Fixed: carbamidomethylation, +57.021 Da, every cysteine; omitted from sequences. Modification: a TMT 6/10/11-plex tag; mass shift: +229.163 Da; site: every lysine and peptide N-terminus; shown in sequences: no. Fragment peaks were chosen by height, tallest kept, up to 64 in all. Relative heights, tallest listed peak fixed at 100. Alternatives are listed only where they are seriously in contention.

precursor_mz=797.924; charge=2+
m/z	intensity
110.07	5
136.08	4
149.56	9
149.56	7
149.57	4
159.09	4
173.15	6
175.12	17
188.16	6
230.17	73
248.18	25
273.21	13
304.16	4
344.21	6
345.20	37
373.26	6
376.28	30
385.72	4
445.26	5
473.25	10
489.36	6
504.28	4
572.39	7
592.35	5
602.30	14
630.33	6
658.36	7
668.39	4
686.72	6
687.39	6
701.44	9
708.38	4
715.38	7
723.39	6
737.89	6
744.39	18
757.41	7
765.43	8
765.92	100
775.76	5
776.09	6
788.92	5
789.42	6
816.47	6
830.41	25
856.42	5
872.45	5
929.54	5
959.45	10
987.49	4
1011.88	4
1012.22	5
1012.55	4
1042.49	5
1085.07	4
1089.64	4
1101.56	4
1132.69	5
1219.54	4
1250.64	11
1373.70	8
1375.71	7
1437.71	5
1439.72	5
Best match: NEEIDEM[Oxidation]IK - probable, 90%
Modified residues: oxidation on M7
Molecular formula: C62[13C]8H117N13[15N]2O24S
Calculated mass: 1593.8326 Da
Stretches of unproven order: none
Fragment ions: 376.28: y1; 489.36: y2; 344.21: b1; 473.25: b2; 602.30: b3; 715.38: b4; 830.41: b5; 959.45: b6; 572.39: y3-CH4SO; 701.44: y4-CH4SO; 816.47: y5-CH4SO; 929.54: y6-CH4SO; 1042.49: b7-CH4SO; 445.26: a2; 687.39: a4; 765.92: p-CH4SO++; 788.92: p-H2O++; 789.42: p-NH3++; 230.17: intact tag

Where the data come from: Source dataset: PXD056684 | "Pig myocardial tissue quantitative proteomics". Species: Sus scrofa domesticus. Digestion enzyme: trypsin. The measurements used Orbitrap Fusion as the mass spectrometer and HCD for fragmentation.